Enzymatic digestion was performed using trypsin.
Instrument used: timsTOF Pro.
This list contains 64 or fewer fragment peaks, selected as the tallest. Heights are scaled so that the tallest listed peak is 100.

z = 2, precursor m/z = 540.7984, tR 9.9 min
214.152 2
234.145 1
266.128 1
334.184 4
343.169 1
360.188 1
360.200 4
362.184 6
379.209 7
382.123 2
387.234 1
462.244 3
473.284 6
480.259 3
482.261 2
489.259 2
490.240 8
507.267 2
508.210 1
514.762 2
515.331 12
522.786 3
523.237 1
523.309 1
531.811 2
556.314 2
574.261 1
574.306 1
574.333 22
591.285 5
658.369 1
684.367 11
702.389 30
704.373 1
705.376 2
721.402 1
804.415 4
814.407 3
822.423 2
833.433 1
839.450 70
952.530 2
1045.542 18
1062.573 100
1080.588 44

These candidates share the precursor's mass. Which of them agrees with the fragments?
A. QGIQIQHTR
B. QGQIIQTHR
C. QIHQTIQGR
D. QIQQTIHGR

Answer: C (QIHQTIQGR).

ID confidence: 99%
Peak annotations:
y7	839.45
prec	1080.59
y6	702.39
y5	574.33
b4-NH3	490.24
b3	379.21
y4	473.28
b3-NH3	362.18
b5-NH3	591.29
y3	360.20
IHQT internal	480.26
y8	952.53
b4-H2O	489.26
b4	507.27
a2	214.15
y7-NH3	822.42
b6	721.40
b6-NH3	704.37
y3-NH3	343.17